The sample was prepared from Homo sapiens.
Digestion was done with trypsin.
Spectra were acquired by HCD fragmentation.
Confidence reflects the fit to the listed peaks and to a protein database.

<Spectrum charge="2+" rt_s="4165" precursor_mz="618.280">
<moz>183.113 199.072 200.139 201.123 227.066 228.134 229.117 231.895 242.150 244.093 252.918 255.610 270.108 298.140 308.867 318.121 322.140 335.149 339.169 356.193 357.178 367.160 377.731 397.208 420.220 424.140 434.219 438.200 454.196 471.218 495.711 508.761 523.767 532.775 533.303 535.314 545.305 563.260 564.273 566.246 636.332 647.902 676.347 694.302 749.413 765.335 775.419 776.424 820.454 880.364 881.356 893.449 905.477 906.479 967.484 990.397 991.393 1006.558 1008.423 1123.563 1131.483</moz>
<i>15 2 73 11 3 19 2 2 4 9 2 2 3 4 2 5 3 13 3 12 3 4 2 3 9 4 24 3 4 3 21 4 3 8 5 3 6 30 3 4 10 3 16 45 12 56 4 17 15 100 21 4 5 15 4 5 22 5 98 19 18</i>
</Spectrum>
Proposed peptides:
1) NLQDAMQ(deam)VC(cam)R: near certain
PTMs: deamidation on Q7 and carbamidomethylation on C9
Formula: C48H82N16O18S2
Calculated monoisotopic mass: 1234.5434 Da
Share of listed intensity explained: 67%
Taxon: Homo sapiens
Measured neutral mass: 1234.545 Da
Stretches of unproven order: N1-L2, C9-R10
What each peak is: y7 = 880.364, y8 = 1008.423, a2 = 200.139, y6 = 765.335, y5 = 694.302, y4 = 563.260, y3 = 434.219, y8-NH3 = 991.393, y8-H2O(2+) = 495.711, b2 = 228.134, y2 = 335.149, b3 = 356.193, internal-Q(deam)V-CO = 201.123, internal-QD = 244.093, y2-NH3 = 318.121, internal-LQ = 242.150, b4-NH3 = 454.196, b4 = 471.218, b3-NH3 = 339.169, internal-LQD = 357.178, internal-Q(deam)V = 229.117